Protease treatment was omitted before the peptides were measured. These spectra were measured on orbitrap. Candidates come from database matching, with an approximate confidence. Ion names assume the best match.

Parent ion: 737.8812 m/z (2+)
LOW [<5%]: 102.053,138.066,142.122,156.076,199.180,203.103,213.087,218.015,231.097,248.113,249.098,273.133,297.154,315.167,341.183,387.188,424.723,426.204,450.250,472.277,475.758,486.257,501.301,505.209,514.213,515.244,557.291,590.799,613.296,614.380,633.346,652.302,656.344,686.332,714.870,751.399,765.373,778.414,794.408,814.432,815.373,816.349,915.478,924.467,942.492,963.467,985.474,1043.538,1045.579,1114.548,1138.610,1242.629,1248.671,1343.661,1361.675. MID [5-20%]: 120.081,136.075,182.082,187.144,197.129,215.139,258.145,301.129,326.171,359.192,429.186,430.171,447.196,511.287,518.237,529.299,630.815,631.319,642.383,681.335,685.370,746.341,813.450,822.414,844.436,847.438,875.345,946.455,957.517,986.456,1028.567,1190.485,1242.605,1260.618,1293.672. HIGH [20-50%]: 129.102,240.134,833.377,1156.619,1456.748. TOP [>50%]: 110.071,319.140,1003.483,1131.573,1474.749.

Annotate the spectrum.
y1 +Y at 182.08, y2 +H at 319.14, y3 +Q at 447.20, y4 +A at 518.24, y5 +L at 631.32, y6 +D at 746.34, y7 +S at 833.38, y8 +I at 946.46, y9 +G at 1003.48, y10 +K at 1131.57, y11 +E at 1260.62, y11^2+ at 630.82, y12 +T at 1361.68, y12^2+ at 681.34, b2 +IT at 215.14, b4 +EK at 472.28, b5 +G at 529.30, b6 +I at 642.38, b8 +SD at 844.44, b9 +L at 957.52, b10 +A at 1028.57, b11 +Q at 1156.62, b12 +H at 1293.67, y2-H2O at 301.13, y3-H2O at 429.19, y3-NH3 at 430.17, y7-H2O at 815.37, y7-NH3 at 816.35, y9-H2O at 985.47, y9-NH3 at 986.46, y10-NH3 at 1114.55, y10-H2O^2+ at 557.29, y11-H2O at 1242.61, y12-H2O at 1343.66, b2-H2O at 197.13, b3-H2O at 326.17, b5-H2O at 511.29, b11-H2O at 1138.61, a2 at 187.14, a5 at 501.30, parent at 1474.75, internal-TE-CO at 203.10, internal-TE-H2O at 213.09, internal-TE at 231.10, internal-EK-H2O at 240.13, internal-EK at 258.15, internal-EKG-H2O at 297.15, internal-EKG at 315.17, internal-TEK-H2O at 341.18, internal-TEK at 359.19, internal-SDLA at 387.19, imm. H at 110.07, imm. Y at 136.08

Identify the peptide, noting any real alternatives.
ITEKGISDLAQHY (99%)

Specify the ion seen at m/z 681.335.
The peak at m/z 681.335 is the ion y12^2+, which here means the last 12 residues (TEKGISDLAQHY), charge 2+.

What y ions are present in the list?
y1, y2, y3, y4, y5, y6, y7, y8, y9, y10, y11 and y12.

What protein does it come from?
T-complex protein 1 subunit gamma (CCT3, P49368), residues 291 to 303.

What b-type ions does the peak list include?
b2, b4, b5, b6, b8, b9, b10, b11 and b12.